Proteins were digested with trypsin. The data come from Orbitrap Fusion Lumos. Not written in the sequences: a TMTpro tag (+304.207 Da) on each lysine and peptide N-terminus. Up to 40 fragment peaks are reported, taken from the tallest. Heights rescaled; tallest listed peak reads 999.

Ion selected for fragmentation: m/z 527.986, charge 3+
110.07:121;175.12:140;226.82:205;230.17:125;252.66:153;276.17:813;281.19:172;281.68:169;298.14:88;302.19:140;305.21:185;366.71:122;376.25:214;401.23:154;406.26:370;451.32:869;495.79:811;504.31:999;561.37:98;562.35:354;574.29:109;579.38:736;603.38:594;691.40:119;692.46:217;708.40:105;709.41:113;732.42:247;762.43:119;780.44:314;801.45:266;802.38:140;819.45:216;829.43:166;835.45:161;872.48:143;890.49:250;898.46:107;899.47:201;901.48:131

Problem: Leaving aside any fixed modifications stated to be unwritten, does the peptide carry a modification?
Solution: No.

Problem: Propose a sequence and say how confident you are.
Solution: AQVESALQK - very high

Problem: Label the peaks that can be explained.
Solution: y1 at 451.32, y2 at 579.38, y3 at 692.46, b1 at 376.25, b2 at 504.31, b3 at 603.38, b4 at 732.42, b5 at 819.45, b6 at 890.49, y2-H2O at 561.37, y2-NH3 at 562.35, y2-NH3^2 at 281.68, b6-H2O at 872.48, whole tag at 305.21

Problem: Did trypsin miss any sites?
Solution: Zero.

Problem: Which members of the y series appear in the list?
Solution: y1, y2 and y3.

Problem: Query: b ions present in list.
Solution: b1, b2, b3, b4, b5 and b6.

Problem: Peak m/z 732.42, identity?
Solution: For m/z 732.42, the assignment is b4: the first 4 residues (AQVE), charge 1+.